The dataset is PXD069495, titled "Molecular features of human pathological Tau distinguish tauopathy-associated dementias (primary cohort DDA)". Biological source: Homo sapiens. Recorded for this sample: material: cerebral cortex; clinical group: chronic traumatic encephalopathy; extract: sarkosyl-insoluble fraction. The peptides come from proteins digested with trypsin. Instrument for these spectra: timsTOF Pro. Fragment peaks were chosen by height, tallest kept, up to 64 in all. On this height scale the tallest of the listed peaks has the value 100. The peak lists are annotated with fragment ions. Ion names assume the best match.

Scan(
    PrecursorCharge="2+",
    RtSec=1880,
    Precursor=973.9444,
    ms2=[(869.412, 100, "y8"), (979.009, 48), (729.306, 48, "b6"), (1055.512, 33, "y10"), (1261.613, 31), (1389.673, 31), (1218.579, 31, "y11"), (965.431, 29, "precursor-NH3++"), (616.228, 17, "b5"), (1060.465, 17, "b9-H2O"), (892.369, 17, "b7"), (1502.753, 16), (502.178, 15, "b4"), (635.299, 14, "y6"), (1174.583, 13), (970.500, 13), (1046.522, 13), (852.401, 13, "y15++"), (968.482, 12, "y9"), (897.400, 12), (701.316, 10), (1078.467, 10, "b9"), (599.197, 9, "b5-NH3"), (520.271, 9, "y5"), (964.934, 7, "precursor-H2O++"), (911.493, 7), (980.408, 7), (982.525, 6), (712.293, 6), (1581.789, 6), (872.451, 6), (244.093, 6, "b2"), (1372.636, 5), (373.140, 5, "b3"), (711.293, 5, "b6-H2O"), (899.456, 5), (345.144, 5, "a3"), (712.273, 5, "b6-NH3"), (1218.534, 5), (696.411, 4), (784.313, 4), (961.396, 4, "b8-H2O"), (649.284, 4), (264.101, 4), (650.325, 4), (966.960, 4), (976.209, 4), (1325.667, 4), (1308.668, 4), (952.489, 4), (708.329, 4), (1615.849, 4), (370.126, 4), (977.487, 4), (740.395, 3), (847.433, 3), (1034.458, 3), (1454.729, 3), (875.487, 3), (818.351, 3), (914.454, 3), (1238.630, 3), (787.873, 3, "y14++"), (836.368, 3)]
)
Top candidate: NEEENIYSVPHDSTQGK, very strong
Formula: C81H123N23O33
Precursor mass error: +4.6 ppm
Bonds covered: 10 of 16
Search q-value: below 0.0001
Organism: Homo sapiens
Residues whose order the peaks leave open: N1-E2, P10-H11, S13-K17